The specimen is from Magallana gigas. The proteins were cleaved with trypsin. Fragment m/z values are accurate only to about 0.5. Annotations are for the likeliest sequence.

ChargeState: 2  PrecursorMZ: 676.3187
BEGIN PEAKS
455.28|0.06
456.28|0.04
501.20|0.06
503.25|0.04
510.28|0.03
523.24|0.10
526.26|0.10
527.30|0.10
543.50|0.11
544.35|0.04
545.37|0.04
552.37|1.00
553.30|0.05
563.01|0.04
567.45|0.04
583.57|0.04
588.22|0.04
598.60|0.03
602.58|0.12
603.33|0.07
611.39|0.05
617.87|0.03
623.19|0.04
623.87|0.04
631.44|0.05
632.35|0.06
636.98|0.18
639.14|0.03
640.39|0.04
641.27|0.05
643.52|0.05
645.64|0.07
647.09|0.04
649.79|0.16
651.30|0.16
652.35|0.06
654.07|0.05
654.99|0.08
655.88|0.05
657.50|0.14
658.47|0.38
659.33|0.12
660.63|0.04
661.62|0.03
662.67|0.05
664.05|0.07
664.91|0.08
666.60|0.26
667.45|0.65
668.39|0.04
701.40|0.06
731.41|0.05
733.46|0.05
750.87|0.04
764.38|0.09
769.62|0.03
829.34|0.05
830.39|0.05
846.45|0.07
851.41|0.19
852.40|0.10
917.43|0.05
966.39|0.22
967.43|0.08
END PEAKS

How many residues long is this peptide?
11 residues.

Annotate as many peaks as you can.
y4+: 523.24
y5+: 651.30
y6+: 764.38
y7+: 851.41
y8+: 966.39
y9++: 552.37
b4+: 501.20
b5+: 588.22
b6+: 701.40
b7+: 829.34
precursor-H2O++: 667.45
y5+ 13C: 652.35
y7+ 13C: 852.40
y8+ 13C: 967.43

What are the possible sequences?
#1 FTHDSIQSNFR	good, 90%

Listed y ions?
y4, y5, y6, y7, y8 and y9.